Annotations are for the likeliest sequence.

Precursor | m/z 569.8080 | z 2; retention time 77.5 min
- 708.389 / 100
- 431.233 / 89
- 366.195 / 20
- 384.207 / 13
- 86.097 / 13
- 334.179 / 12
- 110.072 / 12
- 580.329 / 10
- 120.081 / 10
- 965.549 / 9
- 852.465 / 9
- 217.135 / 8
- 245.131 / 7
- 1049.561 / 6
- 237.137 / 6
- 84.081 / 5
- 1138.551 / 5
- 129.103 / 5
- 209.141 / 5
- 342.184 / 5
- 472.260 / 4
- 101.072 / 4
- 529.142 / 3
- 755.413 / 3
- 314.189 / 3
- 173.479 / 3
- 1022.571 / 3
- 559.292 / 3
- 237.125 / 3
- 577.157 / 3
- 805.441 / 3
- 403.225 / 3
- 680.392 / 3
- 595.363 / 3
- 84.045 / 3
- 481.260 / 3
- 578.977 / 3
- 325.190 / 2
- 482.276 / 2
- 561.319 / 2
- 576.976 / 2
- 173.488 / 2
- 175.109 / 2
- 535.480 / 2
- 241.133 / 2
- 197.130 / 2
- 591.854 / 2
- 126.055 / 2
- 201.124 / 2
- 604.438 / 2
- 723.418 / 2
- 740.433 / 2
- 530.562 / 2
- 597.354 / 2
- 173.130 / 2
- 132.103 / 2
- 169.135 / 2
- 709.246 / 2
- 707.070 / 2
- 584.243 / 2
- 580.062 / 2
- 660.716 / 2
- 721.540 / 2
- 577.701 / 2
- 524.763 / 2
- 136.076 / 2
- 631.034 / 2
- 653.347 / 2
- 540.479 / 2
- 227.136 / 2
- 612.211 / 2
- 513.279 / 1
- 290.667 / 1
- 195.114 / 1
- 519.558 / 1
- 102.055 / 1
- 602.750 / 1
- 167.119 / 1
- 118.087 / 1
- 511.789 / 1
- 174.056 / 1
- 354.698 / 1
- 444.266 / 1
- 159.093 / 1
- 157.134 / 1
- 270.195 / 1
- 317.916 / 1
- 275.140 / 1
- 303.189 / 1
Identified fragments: {"y2": 237.125, "y3": 334.179, "y4": 431.233, "y5": 559.292, "y7": 755.413, "b2": 237.137, "b3": 384.207, "b4": 481.260, "b5": 580.329, "b5++": 290.667, "b6": 708.389, "b6++": 354.698, "b7": 805.441, "b7++": 403.225, "b9": 1049.561, "b3-H2O": 366.195, "a2": 209.141, "a6": 680.392, "int PP-CO": 167.119, "int PV-CO": 169.135, "int PP": 195.114, "int PV": 197.130, "int FP-CO": 217.135, "int FP": 245.131, "int PVQ": 325.190, "int PPF": 342.184, "int FPVQ": 472.260, "immonium Q-NH3": 84.045, "immonium Q": 101.072, "immonium H": 110.072, "immonium F": 120.081}
Peptide: HVFPVQPPFA, 0.99
Modified residues: none
Chemical formula: C57H79N13O12
Calculated mass: 1137.5971 Da
Share of listed intensity explained: 70%
Bond coverage: 8 of 9
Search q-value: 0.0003
Protein: Nucleoporin NDC1 (NDC1, Q9BTX1)
Protein's organism: Homo sapiens
Observed mass: 1137.601 Da

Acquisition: The sample was taken from Homo sapiens. Sample conditions: run type: fraction series; strain: SK-N-MC expressing HLA-A*02:01; material: cells; health: Ewing sarcoma; treatment: untreated; extract: HLA class I peptides (bb7.2 immunoprecipitation); fraction: 6. The analysis was done without digesting the sample with a protease. Acquisition was done on Orbitrap Fusion.